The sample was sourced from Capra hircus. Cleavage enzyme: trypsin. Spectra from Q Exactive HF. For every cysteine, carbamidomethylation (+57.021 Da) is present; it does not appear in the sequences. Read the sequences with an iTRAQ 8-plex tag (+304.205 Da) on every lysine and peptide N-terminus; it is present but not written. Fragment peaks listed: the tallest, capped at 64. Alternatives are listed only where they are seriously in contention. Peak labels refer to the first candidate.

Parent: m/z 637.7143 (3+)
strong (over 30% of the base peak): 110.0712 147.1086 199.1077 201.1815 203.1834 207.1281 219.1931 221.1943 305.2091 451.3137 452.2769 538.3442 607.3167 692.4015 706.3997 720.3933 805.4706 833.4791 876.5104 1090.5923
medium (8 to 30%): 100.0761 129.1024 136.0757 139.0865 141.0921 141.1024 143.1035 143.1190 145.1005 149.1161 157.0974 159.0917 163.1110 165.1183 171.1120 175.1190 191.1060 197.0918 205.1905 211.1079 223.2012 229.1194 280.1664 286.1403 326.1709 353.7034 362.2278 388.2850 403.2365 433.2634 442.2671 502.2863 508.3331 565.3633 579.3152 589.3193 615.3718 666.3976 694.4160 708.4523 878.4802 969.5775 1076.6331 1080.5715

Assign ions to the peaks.
b(5)+	805.4706
b(4)+	706.3997
y(2)+	538.3442
y(1)+	451.3137
tag ion	305.2091
b(8)+	1090.5923
b(6)+	876.5104
b(2)-H2O+	502.2863
y(4)+	708.4523
b(3)-H2O+	589.3193

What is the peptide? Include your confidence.
TNSVVAVDLAVSK
Confidence: confident

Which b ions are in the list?
b4, b5, b6 and b8.